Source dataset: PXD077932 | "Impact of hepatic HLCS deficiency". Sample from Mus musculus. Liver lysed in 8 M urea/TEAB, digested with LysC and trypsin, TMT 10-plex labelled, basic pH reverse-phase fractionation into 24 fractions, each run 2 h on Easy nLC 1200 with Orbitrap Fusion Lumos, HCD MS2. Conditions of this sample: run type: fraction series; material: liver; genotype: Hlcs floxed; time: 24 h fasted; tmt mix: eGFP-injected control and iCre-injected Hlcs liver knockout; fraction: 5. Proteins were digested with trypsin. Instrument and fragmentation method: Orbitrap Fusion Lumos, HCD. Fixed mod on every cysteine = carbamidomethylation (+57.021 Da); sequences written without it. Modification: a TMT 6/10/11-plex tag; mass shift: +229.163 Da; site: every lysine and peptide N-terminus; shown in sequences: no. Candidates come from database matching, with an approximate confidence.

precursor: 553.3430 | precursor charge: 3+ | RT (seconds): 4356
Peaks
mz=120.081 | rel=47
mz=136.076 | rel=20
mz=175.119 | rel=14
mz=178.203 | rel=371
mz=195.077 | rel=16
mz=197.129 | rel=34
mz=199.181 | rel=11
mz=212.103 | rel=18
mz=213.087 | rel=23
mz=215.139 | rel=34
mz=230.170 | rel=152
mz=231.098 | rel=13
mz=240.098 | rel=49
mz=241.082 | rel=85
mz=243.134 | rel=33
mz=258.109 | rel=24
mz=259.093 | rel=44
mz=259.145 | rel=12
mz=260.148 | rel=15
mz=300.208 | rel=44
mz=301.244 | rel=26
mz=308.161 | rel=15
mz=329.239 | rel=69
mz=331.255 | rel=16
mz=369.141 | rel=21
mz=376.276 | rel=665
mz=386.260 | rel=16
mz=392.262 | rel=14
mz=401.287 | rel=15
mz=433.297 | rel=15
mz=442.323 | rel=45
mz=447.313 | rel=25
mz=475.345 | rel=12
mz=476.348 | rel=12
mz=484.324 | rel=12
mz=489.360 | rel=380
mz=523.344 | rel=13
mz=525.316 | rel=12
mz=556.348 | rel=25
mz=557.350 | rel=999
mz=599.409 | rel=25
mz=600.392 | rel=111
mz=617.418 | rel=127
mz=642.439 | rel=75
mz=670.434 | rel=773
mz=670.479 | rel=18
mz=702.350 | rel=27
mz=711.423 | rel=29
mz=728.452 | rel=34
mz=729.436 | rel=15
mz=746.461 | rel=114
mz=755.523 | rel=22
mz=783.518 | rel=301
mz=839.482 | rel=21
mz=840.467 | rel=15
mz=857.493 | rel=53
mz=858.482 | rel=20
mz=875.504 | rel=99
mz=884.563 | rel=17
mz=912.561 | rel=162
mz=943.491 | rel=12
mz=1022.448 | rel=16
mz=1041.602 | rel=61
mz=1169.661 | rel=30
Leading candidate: VLDIIEEQIK (99%)
PTMs: only the fixed ones
Formula: C70[13C]8H134N14[15N]2O22
Precursor error: +0.2 ppm
Backbone bonds with an ion: 9 of 9
From protein: Apolipoprotein B-100 (Apob, E9Q414)
Residues: 4250-4259
Taxon: Mus musculus
Neutral mass: 1657.007 Da
Residues whose order the peaks leave open: none
Matched peaks:
ion	m/z
y1 +K	376.276
y2 +I	489.360
y3 +Q	617.418
y4 +E	746.461
y5 +E	875.504
b1 +V	329.239
b2 +L	442.323
b3 +D	557.350
b4 +I	670.434
b5 +I	783.518
b6 +E	912.561
b7 +E	1041.602
b8 +Q	1169.661
y3-H2O	599.409
y3-NH3	600.392
y4-H2O	728.452
y4-NH3	729.436
y5-H2O	857.493
y5-NH3	858.482
a1	301.244
a4	642.439
a5	755.523
a6	884.563
internal IE-CO	215.139
internal EE-CO	231.098
internal EQ-H2O	240.098
internal EE-H2O	241.082
internal IE	243.134
internal EQ	258.109
internal EE	259.093
cleaved tag	230.170